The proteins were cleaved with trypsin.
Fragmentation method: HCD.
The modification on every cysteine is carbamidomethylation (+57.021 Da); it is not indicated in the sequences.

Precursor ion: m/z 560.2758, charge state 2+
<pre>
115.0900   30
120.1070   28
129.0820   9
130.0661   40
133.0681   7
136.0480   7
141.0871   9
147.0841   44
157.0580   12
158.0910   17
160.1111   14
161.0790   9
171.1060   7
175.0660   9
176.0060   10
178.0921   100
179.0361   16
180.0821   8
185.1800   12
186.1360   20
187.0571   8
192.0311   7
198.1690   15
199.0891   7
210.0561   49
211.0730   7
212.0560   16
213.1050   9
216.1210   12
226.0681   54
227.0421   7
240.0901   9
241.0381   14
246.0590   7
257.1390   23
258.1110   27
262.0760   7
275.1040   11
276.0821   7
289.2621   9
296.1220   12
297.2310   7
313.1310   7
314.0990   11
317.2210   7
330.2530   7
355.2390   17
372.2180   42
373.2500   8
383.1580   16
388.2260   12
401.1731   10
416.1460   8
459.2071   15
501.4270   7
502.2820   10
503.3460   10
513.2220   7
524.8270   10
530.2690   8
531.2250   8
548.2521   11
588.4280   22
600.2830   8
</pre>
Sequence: NANTFISPQQ
Estimated confidence: favoured
Matched peaks: {"a2": 158.09, "y2-NH3": 258.11, "b4-H2O": 383.16, "b4": 401.17, "y4": 459.21, "b5-NH3": 531.23, "b5": 548.25}